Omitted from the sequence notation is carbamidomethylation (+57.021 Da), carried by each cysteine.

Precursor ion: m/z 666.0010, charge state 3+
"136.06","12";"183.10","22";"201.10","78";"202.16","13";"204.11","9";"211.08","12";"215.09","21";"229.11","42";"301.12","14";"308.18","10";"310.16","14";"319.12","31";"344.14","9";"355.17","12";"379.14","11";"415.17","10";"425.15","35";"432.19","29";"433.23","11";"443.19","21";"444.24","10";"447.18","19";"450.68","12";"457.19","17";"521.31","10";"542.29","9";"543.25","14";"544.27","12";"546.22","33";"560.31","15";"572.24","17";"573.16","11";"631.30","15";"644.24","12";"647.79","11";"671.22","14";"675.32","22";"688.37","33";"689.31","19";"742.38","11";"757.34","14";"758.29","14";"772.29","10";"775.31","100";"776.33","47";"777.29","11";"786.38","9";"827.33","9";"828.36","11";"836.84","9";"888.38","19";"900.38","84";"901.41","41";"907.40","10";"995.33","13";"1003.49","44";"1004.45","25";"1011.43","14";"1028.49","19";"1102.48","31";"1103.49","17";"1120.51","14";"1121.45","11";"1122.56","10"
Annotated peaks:
136.06  imm Y
447.18  y4
450.68  y8++
546.22  y5
572.24  b5-NH3
675.32  y6
775.31  b13++
786.38  y7-NH3 or y13++
827.33  a7 or y14-H2O++
836.84  y14++
900.38  y8
901.41  y8 isotope
1011.43  y9-NH3
1028.49  y9
Candidate: NPLTYEHIQPQEVGNTR [0.90]
PTMs: none; Elemental formula: C86H134N26O29; Calculated monoisotopic mass: 1994.9810 Da; Explained intensity: 30%; Bond coverage: 6 of 16; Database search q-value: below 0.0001; Protein match: Citramalate synthase (Tery_0286, Q119Q8); Taxon: Trichodesmium erythraeum; Residues the ladder does not order: N1-L3, T4-I8, P10-Q11, G14-R17

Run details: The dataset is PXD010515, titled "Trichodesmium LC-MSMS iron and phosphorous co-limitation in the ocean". Organism: Trichodesmium erythraeum IMS101. The sample: strain: IMS101. Proteolysis: trypsin. MS used: Orbitrap Fusion. MS2 resolution: low (0.5 m/z tolerance).